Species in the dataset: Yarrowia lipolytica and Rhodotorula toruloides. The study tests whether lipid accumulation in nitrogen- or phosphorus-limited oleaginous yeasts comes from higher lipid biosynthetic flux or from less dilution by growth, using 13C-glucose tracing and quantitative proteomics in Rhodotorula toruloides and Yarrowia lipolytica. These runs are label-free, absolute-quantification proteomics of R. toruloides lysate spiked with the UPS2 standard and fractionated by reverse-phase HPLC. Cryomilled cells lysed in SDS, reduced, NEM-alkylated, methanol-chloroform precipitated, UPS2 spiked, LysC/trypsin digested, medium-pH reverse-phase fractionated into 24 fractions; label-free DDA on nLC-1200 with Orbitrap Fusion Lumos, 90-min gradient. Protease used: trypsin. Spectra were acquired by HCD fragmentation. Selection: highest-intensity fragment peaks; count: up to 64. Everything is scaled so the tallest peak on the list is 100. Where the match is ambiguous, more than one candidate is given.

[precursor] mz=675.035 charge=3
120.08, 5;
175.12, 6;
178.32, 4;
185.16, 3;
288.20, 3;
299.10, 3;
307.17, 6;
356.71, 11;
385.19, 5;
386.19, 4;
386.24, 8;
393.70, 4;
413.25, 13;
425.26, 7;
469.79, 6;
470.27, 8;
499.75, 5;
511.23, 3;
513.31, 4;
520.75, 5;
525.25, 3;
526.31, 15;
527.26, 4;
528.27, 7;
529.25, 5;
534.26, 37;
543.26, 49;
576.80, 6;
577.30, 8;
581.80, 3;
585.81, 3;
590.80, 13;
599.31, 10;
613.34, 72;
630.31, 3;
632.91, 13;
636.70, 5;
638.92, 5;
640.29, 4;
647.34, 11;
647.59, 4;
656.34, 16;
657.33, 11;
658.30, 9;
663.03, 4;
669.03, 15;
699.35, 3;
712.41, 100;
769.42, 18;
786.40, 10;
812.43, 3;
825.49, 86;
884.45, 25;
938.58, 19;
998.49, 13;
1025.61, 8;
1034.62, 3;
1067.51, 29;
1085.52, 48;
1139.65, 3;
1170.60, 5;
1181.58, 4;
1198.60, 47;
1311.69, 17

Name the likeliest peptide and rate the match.
DRVVEGLDNSLLVSTHLR
Confidence: 99%
Also possible: n/a

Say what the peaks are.
175.12,y1
288.20,y2
307.17,y5^2
356.71,y6^2
413.25,y7^2
425.26,y3
469.79,y8^2
470.27,b4
499.75,b9^2
513.31,y9^2
526.31,y4
534.26,b10-H2O^2
543.26,b10^2
590.80,b11-H2O^2
599.31,b5
613.34,y5
636.70,y17^3
647.34,b12-H2O^2
656.34,b6
669.03,p-H2O^3
712.41,y6
769.42,b7
825.49,y7
884.45,b8
938.58,y8
998.49,b9
1025.61,y9
1067.51,b10-H2O
1085.52,b10
1139.65,y10
1181.58,b11-NH3
1198.60,b11
1311.69,b12